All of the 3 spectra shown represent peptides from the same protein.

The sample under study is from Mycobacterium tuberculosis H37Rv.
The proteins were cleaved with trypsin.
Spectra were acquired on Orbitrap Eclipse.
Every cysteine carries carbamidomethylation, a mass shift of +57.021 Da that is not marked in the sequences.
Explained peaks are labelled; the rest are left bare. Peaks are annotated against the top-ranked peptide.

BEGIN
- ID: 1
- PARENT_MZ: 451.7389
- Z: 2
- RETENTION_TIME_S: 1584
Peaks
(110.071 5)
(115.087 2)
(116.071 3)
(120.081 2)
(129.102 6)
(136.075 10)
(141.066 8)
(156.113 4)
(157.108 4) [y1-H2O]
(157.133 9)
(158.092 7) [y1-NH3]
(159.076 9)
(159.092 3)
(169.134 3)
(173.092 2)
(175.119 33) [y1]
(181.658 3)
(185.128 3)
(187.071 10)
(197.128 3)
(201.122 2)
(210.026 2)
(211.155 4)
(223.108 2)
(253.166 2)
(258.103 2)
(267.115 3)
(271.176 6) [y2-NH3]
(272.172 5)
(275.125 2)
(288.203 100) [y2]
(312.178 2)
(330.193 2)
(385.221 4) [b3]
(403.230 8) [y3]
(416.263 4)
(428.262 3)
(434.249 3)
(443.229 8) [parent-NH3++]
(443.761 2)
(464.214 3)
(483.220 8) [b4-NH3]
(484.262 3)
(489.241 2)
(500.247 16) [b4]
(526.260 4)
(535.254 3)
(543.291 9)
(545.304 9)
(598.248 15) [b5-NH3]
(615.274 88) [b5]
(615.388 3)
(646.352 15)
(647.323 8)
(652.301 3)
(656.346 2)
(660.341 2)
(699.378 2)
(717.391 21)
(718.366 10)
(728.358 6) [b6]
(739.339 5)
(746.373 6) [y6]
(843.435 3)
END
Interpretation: RVEDDLR
Estimated probability: 0.99
Likely interfering peptide: GEATEQLR, charge 2, m/z 452.23; its peaks: b2 187.07, y3 416.26, y4 545.30, y5 646.35, y6 717.39

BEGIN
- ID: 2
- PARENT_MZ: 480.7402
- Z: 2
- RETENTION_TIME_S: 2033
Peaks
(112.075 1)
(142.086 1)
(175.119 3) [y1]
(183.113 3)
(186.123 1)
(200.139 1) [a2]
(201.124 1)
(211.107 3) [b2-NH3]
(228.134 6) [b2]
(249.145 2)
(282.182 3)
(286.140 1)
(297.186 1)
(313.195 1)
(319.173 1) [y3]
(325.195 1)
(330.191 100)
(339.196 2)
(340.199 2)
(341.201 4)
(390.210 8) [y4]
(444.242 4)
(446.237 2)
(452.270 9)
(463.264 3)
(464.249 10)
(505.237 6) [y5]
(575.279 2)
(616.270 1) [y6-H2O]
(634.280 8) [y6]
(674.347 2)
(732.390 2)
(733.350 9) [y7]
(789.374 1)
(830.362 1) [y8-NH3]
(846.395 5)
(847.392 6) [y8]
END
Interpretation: LNVEDAGSR
Estimated probability: 0.99
Likely interfering peptide: IGDVEAAER, charge 2, m/z 480.24; its peaks: b3 286.14, y4 446.24, y5 575.28, y6 674.35, y7 789.37, y8 846.40

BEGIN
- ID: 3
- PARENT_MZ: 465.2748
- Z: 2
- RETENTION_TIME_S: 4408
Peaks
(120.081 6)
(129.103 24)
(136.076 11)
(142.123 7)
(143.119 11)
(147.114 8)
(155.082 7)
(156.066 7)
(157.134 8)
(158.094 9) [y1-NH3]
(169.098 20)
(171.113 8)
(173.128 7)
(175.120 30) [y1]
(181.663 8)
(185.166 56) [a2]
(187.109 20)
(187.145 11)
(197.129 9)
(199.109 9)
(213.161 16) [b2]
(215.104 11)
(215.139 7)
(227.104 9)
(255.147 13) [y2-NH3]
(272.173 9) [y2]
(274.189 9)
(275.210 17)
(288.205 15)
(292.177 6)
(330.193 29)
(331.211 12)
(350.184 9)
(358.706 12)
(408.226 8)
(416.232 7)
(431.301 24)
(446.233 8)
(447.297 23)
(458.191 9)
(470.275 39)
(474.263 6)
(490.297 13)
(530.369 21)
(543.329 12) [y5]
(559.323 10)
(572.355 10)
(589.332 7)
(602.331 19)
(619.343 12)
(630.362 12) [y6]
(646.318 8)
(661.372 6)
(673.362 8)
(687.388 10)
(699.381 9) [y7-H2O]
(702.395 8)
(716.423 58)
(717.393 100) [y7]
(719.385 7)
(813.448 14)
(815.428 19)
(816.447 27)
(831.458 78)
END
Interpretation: LVSSGLTPR
Estimated probability: 0.99

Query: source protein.
Putative cytochrome P450 126 (cyp126, P9WPN9).

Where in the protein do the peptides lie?
LVSSGLTPR (109-117), RVEDDLR (121-127), LNVEDAGSR (193-201).

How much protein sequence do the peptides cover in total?
The coverage comes to 25 of 414 residues, or 6%.